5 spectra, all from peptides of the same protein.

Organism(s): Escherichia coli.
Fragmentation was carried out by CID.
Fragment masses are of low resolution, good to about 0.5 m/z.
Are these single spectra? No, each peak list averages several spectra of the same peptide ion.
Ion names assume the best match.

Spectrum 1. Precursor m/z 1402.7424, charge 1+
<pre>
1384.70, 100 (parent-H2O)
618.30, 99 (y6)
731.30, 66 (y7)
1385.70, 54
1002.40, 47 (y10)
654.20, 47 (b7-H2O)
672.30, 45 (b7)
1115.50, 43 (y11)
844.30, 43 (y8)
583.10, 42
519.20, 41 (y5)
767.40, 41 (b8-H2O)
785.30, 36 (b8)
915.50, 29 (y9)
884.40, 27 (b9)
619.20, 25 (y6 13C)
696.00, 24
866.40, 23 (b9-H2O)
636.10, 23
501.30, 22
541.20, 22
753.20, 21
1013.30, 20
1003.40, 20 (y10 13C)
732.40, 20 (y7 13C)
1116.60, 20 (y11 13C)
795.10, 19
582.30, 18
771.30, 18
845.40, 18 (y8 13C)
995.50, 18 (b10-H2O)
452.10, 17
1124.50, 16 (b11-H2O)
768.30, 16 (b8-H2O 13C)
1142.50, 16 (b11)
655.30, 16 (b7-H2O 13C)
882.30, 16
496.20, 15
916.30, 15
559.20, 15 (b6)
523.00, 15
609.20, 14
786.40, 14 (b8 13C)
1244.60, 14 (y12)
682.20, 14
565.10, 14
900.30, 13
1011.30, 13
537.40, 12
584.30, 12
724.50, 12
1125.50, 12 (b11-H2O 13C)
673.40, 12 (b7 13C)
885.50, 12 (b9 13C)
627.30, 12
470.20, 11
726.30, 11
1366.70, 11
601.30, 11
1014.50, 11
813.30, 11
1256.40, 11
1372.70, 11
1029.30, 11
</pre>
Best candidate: ASEISALIVEEGGK, 0.99

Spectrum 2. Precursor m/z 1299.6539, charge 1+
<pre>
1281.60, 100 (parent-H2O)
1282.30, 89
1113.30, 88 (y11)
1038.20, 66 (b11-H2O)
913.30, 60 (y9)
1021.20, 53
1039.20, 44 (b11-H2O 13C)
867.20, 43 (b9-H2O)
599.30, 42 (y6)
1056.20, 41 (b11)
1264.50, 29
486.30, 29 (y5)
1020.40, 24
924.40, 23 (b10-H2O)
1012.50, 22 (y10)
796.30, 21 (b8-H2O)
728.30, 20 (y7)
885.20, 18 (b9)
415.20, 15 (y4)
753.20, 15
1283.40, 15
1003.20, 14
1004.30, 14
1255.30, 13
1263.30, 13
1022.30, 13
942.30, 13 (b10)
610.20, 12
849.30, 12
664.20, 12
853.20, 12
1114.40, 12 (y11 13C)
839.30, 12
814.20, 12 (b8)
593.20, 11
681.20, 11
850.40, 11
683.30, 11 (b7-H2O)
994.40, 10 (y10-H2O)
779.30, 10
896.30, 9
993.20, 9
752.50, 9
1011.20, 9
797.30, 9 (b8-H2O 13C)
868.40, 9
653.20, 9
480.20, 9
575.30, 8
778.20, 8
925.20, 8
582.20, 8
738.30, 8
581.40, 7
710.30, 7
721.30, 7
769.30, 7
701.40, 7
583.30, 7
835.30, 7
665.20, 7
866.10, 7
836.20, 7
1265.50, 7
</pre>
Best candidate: GETVGQELAGNPK, 0.99

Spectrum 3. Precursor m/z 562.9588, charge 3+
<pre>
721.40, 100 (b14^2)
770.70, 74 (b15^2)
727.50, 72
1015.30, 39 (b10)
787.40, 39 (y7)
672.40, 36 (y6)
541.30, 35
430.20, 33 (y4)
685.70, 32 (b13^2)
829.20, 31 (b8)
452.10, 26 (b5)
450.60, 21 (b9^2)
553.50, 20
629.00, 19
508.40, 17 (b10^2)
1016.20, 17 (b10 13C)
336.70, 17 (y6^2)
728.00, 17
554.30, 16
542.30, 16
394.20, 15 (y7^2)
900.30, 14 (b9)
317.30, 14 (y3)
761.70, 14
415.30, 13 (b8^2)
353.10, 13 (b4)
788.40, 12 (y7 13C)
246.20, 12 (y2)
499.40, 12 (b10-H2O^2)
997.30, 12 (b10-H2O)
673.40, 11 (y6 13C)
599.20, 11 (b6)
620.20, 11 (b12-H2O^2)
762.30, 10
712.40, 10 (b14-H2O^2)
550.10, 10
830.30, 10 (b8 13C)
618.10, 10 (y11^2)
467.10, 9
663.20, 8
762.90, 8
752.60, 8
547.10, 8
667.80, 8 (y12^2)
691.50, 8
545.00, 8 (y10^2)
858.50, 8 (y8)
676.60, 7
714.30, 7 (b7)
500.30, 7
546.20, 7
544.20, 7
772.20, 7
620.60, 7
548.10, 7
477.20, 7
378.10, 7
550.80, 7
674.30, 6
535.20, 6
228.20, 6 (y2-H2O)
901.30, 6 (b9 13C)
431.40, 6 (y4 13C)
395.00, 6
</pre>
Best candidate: APAIVM[Oxidation]DDADLELAVK, 0.99

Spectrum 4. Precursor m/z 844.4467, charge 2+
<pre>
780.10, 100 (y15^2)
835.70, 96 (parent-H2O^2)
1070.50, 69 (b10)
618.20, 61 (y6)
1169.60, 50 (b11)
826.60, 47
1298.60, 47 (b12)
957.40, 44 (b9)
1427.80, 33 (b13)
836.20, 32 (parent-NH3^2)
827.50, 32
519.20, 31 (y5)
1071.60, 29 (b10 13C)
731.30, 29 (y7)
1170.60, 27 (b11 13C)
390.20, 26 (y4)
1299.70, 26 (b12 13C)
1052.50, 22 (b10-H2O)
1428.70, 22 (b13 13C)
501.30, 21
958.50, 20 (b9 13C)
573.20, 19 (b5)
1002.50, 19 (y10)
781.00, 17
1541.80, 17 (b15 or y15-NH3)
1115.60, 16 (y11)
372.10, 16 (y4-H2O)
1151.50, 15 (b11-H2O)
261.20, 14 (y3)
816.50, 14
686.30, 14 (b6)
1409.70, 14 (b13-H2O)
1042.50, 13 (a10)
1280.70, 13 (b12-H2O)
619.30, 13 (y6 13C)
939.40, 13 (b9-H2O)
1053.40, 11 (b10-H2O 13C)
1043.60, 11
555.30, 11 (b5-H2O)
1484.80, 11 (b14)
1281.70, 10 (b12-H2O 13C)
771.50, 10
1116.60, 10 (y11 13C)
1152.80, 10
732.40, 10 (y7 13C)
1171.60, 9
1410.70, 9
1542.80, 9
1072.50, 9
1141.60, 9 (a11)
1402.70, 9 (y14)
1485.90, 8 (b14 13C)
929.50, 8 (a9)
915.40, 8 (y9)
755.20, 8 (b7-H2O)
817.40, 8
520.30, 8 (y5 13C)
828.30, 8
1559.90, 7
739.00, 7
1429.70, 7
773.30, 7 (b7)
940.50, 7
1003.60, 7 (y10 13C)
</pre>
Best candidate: ERASEISALIVEEGGK, 0.99

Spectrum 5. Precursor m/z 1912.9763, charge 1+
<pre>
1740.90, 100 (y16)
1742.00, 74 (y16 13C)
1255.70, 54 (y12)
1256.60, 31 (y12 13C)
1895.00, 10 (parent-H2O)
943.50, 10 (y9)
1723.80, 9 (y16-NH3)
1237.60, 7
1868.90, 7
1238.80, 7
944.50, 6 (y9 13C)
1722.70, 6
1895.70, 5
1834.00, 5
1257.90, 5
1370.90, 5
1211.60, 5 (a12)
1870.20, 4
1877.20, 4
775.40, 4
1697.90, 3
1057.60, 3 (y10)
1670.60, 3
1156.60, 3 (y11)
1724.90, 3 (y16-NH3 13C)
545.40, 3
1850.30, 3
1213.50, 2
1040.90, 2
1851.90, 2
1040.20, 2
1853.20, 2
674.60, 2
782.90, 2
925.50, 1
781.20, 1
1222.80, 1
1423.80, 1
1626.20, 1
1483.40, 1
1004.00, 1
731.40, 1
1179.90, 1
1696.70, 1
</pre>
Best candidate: GDAWIDVVNPATEAVISR, 0.99

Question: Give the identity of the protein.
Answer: Lactaldehyde dehydrogenase (aldA, P25553).

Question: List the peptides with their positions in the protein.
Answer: GDAWIDVVNPATEAVISR (20-37), ERASEISALIVEEGGK (81-96), ASEISALIVEEGGK (83-96), GETVGQELAGNPK (209-221), APAIVMDDADLELAVK (256-271).

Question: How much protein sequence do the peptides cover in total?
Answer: The sequence coverage is 63 of 479 residues, equal to 13%.